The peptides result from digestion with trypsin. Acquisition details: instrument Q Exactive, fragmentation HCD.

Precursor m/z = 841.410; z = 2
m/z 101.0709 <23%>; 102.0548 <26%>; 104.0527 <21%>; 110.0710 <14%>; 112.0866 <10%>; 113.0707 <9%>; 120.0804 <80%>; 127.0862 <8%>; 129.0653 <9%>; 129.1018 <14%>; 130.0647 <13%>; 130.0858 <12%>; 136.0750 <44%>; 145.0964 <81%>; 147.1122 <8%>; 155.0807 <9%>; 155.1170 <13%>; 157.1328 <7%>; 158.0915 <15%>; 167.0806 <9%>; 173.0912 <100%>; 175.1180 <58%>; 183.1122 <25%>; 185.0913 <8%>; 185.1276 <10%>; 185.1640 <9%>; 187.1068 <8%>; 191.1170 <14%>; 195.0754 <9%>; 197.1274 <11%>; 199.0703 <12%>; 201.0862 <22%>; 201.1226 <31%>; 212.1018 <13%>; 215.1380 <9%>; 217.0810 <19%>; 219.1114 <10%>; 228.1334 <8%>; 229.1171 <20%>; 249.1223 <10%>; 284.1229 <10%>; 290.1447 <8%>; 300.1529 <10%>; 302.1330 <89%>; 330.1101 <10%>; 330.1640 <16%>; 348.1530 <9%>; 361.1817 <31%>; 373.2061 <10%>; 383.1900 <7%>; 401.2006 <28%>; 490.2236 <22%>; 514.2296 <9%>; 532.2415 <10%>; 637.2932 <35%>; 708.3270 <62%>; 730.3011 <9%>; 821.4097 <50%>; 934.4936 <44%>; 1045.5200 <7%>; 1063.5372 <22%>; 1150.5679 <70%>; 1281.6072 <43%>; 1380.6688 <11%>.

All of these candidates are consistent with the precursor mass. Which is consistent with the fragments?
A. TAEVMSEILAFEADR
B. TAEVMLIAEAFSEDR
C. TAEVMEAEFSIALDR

The answer is TAEVMSEILAFEADR, option A. Matches among the b and y ions: 17 for A, 9 for B and 9 for C.

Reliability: 99%
Ions assigned: 102.0548 [immonium E], 104.0527 [immonium M], 112.0866 [immonium R-NH3], 120.0804 [immonium F], 145.0964 [a2], 155.0807 [b2-H2O], 157.1328 [int(LA-CO)], 158.0915 [y1-NH3], 173.0912 [b2], 175.1180 [y1], 185.1276 [int(LA)], 191.1170 [int(AF-CO)], 199.0703 [int(SE-H2O)], 201.0862 [int(AE)], 201.1226 [int(EV-CO)], 217.0810 [int(SE)], 219.1114 [int(AF)], 229.1171 [int(EV)], 284.1229 [b3-H2O], 290.1447 [y2], 300.1529 [int(AEV)], 302.1330 [b3], 330.1640 [int(SEI)], 348.1530 [int(AFE)], 361.1817 [y3], 373.2061 [a4], 383.1900 [b4-H2O], 401.2006 [b4], 490.2236 [y4], 514.2296 [b5-H2O], 532.2415 [b5], 637.2932 [y5], 708.3270 [y6], 730.3011 [b7-H2O], 821.4097 [y7], 934.4936 [y8], 1045.5200 [b10], 1063.5372 [y9], 1150.5679 [y10], 1281.6072 [y11], 1380.6688 [y12]